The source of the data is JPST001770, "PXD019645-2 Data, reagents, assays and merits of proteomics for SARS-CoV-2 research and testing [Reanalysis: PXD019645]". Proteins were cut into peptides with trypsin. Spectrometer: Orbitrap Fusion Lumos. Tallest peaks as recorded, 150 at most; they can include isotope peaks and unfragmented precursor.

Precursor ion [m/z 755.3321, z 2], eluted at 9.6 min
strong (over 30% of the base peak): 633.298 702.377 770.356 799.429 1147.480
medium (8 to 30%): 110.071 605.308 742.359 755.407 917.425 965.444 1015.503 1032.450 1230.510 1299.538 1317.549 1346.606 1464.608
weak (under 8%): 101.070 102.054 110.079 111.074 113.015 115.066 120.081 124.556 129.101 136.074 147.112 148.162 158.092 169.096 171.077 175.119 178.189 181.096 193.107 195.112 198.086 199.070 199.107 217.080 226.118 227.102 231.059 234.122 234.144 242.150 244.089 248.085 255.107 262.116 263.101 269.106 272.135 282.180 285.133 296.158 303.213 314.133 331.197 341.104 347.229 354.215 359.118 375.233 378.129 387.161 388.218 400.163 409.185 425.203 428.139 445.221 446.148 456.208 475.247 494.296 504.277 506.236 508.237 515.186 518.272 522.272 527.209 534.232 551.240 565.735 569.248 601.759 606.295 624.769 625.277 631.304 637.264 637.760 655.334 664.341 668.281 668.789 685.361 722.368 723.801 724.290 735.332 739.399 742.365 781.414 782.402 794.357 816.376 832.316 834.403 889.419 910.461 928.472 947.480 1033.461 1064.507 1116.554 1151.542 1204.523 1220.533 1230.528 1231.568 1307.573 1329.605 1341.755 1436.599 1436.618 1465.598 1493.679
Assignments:
147.112,y1
234.144,y2
331.197,y3
388.218,y4
475.247,y5
606.295,y6
735.332,y7
834.403,y8
965.444,y9
1064.507,y10
1151.542,y11
231.059,b2
359.118,b3
446.148,b4
129.101,y1-H2O
409.185,y8-NH3++
631.304,y12-H2O++
341.104,b3-H2O
428.139,b4-H2O
527.209,b5-H2O
101.070,Imm-Q
102.054,Imm-E
Sequences that fit: {"DDQSVMVEMSGPSK": "very likely"}
Mods: none
Theoretical neutral mass: 1508.6487 Da
Backbone bonds with an ion: 12 of 13